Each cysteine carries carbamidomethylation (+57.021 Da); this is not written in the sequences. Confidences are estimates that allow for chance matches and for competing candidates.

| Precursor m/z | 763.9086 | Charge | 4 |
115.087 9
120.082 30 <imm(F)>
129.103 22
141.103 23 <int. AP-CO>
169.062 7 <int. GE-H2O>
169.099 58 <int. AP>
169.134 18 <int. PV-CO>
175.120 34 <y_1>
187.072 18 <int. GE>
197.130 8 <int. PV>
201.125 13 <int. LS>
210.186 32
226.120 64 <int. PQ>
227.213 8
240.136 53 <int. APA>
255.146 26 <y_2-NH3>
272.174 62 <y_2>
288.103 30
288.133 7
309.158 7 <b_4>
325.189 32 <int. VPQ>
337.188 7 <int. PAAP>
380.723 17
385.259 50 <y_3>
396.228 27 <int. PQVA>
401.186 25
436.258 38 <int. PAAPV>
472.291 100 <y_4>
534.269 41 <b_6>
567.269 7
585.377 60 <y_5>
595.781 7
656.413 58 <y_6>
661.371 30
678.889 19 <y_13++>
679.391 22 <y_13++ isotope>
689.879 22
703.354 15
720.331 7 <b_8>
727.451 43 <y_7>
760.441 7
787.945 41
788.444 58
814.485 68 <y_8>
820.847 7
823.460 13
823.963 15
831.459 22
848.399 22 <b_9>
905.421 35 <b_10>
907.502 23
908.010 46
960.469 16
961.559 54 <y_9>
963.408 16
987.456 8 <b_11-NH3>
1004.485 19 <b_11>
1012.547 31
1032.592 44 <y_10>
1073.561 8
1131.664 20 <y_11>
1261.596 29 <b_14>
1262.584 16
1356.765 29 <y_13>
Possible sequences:
* GPPGPQGEQGVEGAPAAPVPQVAFSAALSLPR (high, 99%)
Molecular formula: C136H214N38O42
Calculated mass: 3051.5778 Da
Precursor error: +9.0 ppm
Organism: Homo sapiens
Measured neutral mass: 3051.605 Da
Residues whose order the peaks leave open: G1-G4, P5-Q6, G7-E8, E12-A14, P15-V19, P20-Q21

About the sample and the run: Organism of origin: Homo sapiens. The technique used to fragment the peptides was HCD.